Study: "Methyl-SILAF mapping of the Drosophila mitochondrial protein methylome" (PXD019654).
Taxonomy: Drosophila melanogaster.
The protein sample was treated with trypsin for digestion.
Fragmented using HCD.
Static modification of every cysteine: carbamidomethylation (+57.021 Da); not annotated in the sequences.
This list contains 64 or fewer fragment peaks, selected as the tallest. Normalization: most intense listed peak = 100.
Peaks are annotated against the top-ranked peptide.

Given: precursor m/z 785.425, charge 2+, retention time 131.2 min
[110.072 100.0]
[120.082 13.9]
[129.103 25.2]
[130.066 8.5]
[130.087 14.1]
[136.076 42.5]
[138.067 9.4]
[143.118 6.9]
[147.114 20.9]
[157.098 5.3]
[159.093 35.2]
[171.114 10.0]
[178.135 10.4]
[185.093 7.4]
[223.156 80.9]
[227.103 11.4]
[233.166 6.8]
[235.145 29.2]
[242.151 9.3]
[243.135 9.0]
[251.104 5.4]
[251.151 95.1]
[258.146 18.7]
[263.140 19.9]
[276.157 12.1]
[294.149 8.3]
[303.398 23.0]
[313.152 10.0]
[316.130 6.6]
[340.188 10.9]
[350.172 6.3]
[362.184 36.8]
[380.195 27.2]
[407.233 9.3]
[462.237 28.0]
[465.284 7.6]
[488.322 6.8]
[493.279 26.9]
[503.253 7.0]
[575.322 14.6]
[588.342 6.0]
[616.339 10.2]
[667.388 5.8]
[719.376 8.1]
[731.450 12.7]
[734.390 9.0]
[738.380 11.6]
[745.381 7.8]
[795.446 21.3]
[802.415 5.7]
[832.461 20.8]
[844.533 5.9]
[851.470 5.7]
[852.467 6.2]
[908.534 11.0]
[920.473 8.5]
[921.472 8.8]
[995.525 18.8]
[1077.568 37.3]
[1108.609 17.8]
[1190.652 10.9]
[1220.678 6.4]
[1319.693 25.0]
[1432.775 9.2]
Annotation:
* 147.114 = y1 +K
* 276.157 = y2 +E
* 462.237 = y3 +W
* 575.322 = y4 +L
* 738.380 = y5 +Y
* 851.470 = y6 +I
* 1077.568 = y8 +PE
* 1190.652 = y9 +L
* 1319.693 = y10 +E
* 1432.775 = y11 +L
* 251.151 = b2 +HL
* 380.195 = b3 +E
* 493.279 = b4 +L
* 719.376 = b6 +PE
* 832.461 = b7 +I
* 995.525 = b8 +Y
* 1108.609 = b9 +L
* 129.103 = y1-H2O
* 130.087 = y1-NH3
* 258.146 = y2-H2O
* 362.184 = b3-H2O
* 223.156 = a2
* 465.284 = a4
* 227.103 = int PE
* 243.135 = int LE
* 316.130 = int WE
* 340.188 = int ELP
* 503.253 = int PEIY
* 616.339 = int PEIYL
* 802.415 = int PEIYLW
* 110.072 = imm. H
* 136.076 = imm. Y
* 159.093 = imm. W
* 852.467 = y6 13C
Candidate: HLELPEIYLWEK
Confidence: confident, 99%
Could also be: nothing close
Formula: C76H112N16O20; Theoretical neutral mass: 1568.8239 Da; Intensity explained: 73%; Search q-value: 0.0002; Order not shown by the fragments: P5-E6